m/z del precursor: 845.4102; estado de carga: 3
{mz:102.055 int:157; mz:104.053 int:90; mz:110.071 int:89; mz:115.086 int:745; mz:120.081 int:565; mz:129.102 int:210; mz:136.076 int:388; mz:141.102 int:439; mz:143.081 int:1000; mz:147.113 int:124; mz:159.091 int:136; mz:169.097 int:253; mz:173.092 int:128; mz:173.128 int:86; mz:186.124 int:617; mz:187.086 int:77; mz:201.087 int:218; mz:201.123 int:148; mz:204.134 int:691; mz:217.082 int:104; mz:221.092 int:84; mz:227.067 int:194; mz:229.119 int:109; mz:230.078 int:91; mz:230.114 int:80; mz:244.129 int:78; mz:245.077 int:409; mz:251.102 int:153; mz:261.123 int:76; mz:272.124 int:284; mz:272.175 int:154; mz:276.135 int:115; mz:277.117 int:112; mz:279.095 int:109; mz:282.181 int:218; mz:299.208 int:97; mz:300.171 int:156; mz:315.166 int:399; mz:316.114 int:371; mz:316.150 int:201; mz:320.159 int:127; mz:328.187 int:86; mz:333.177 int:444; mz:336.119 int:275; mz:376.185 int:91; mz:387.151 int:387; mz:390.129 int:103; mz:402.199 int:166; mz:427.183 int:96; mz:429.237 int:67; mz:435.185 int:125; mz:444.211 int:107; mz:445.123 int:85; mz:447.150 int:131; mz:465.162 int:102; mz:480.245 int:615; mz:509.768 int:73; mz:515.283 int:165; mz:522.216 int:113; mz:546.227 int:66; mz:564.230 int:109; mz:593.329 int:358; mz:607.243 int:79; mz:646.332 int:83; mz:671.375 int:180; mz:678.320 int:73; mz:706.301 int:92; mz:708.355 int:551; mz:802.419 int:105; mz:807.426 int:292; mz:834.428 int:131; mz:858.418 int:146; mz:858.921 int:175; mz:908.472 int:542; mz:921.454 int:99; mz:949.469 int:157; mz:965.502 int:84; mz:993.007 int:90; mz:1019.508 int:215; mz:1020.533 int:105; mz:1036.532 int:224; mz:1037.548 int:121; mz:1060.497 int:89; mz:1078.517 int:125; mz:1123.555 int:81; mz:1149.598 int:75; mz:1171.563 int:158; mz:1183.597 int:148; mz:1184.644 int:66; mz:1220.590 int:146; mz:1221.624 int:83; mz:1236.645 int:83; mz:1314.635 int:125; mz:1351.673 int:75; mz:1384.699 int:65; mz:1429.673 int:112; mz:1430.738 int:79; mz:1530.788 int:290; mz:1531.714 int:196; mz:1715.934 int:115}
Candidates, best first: {"AAEDYGVIK[Carbamidomethyl]TDMFQTVDLFEGK": "medium, 70%"}
Measured neutral mass: 2533.209 Da
Assigned peaks: 147.113 = y1, 204.134 = y2, 333.177 = y3, 480.245 = y4, 593.329 = y5, 708.355 = y6, 807.426 = y7, 908.472 = y8, 1036.532 = y9, 1183.597 = y10, 1314.635 = y11, 1429.673 = y12, 858.418 = y14++, 993.007 = y17++, 143.081 = b2, 272.124 = b3, 387.151 = b4, 706.301 = b7, 1220.590 = b11, 129.102 = y1-H2O, 186.124 = y2-H2O, 315.166 = y3-H2O, 316.150 = y3-NH3, 1019.508 = y9-NH3, 509.768 = y9-H2O++, 115.086 = a2, 244.129 = a3, 173.092 = AE-CO internal, 173.128 = TV-CO internal, 201.087 = AE internal, 201.123 = TV internal, 217.082 = TD internal, 221.092 = YG internal, 227.067 = ED-H2O internal, 229.119 = DL internal, 230.114 = QT internal, 245.077 = ED internal, 251.102 = DY-CO internal, 276.135 = FQ internal, 277.117 = FE internal, 279.095 = DY internal, 299.208 = IK[Carbamidomethyl] internal, 316.114 = AED internal, 320.159 = YGV internal, 328.187 = VDL internal, 336.119 = DYG internal, 376.185 = DLF internal, 402.199 = K[Carbamidomethyl]TD internal, 429.237 = TVDL internal, 435.185 = DYGV internal, 444.211 = QTVD internal, 465.162 = EDYG internal, 515.283 = IK[Carbamidomethyl]TD internal, 102.055 = imm(E), 104.053 = imm(M), 120.081 = imm(F), 136.076 = imm(Y), 858.921 = y14++ isotope

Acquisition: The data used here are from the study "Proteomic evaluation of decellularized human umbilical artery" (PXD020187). Taxon: Homo sapiens. Sample conditions: material: umbilical artery; treatment: native (not decellularized). Peptides were produced with trypsin as the protease. Mass spectrometer: LTQ. Fragmentation method: HCD.